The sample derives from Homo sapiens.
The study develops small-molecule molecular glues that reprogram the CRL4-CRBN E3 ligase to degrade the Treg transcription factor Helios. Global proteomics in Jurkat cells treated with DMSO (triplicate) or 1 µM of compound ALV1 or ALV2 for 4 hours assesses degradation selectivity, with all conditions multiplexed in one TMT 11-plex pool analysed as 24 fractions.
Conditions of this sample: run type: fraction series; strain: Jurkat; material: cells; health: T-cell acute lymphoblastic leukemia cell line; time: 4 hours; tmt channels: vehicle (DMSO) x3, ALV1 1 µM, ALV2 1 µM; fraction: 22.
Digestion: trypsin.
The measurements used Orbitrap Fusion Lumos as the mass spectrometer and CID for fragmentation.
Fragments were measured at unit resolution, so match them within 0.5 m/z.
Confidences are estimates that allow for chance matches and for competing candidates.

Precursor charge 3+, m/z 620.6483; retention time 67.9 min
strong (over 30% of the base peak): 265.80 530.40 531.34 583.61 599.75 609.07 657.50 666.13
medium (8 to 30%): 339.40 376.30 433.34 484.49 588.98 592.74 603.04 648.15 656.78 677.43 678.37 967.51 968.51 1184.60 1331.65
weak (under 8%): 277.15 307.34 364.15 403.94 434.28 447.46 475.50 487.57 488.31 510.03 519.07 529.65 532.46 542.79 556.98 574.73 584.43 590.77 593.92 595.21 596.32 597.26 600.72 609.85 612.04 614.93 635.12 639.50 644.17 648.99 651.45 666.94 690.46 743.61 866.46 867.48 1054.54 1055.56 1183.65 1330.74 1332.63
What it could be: {"(+229.16)-LMYDNTSEM(+15.99)PGK(+229.16)": 0.99}
Modified residues: a TMT 6/10/11-plex tag on the N-terminus, oxidation on M9 and a TMT 6/10/11-plex tag on K12
Monoisotopic mass: 1858.9211 Da
Precursor mass error: +1.1 ppm
Share of listed intensity explained: 50%
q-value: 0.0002
Protein: E3 ubiquitin-protein ligase UBR1 (UBR1, Q8IWV7)
What each peak is:
265.80,y3++
339.40,y4++
376.30,y1
403.94,y5++
433.34,y2
434.28,y2 isotope
447.46,y6++
484.49,b6++
530.40,y3
531.34,y3 isotope
583.61,b8-H2O++
592.74,b8++
656.78,b9-H2O++
666.13,b9++
677.43,y4
866.46,b5
867.48,b5 isotope
967.51,b6
1054.54,b7
1183.65,b8
1330.74,b9